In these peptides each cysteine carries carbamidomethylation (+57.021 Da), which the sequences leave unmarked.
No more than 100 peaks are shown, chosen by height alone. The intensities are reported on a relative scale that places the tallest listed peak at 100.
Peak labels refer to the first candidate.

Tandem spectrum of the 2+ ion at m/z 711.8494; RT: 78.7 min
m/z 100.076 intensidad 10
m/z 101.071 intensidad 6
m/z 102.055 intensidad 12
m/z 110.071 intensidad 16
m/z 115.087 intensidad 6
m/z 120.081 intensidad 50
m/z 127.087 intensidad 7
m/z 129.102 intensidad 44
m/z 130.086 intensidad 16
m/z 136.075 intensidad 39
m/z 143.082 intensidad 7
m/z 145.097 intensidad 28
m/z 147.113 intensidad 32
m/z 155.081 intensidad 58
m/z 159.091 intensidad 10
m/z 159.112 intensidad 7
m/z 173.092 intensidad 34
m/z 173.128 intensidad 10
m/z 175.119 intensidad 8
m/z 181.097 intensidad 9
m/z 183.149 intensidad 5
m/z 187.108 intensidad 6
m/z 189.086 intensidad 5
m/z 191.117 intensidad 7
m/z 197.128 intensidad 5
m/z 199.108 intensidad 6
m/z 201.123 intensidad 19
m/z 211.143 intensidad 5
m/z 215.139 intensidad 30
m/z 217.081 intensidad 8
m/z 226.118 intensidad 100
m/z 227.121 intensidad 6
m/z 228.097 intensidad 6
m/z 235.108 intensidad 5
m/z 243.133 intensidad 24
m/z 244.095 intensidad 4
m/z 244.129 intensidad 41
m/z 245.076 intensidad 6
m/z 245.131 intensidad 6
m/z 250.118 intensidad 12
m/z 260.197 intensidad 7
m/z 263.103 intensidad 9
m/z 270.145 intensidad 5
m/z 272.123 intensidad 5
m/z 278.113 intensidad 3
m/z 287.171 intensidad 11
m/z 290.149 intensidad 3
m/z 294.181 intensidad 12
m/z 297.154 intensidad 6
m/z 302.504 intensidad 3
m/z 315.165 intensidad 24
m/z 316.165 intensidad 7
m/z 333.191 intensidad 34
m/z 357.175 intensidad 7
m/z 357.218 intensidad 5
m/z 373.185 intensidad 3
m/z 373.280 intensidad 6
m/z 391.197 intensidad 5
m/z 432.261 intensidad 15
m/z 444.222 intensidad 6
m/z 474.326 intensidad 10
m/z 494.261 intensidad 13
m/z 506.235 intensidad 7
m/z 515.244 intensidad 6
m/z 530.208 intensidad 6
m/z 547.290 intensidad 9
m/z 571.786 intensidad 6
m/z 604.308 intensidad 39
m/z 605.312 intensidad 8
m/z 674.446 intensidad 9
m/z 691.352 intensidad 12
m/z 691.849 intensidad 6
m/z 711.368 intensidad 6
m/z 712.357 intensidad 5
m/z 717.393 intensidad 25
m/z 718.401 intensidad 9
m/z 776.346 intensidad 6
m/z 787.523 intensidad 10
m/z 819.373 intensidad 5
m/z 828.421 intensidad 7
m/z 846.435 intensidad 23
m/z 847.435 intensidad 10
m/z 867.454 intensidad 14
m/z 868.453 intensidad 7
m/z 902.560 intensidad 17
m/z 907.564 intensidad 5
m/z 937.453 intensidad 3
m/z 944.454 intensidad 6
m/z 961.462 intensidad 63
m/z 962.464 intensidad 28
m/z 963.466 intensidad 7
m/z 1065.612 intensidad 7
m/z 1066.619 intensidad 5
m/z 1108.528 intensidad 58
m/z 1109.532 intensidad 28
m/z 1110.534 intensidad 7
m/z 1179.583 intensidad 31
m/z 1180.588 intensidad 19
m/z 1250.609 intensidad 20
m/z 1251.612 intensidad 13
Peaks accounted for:
ion	m/z
y1	147.11
y2	333.19
y3	432.26
y4	547.29
y5	604.31
y6	717.39
y7	846.44
y8	961.46
y9	1108.53
y11	1250.61
b2	173.09
b3	244.13
b4	315.17
y1-18	129.10
y1-17	130.09
y7-18	828.42
b2-18	155.08
b3-18	226.12
b4-18	297.15
b5-18	444.22
a2	145.10
a4	287.17
internal AA-28	115.09
internal AA	143.08
internal DE-28	217.08
internal FD-28	235.11
internal DE	245.08
internal FD	263.10
internal GDV	272.12
internal AAF	290.15
internal TAAF	391.20
imm E	102.06
imm F	120.08
imm W	159.09
b3-18 13C	227.12
b3 13C	245.13
y5 13C	605.31
y6 13C	718.40
y7 13C	847.44
y8 13C	962.46
y8 13C2	963.47
y9 13C	1109.53
y9 13C2	1110.53
y11 13C	1251.61
Peptide call: ATAAFDELGDVWK, probability 99%
Chemical formula: C65H95N15O21; Monoisotopic mass: 1421.6827 Da; Matched intensity: 64%; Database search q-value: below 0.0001; Protein: Triadin (A0A7M7QSD6); Location: 316-328; Species: Nasonia vitripennis; Observed mass: 1421.684 Da
Probably mixed in: LENYDLTVTLLK, 2+, precursor 711.40. Ions: b2 243.13, y2 260.20, b3 357.18, y3 373.28, y4 474.33, y6 674.45, y7 787.52, y8 902.56, y9 1065.61

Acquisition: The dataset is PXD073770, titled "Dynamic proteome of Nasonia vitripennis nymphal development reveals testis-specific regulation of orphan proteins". The origin of the sample is Nasonia vitripennis. Digestion: trypsin. Note that the instrument was Q Exactive HF.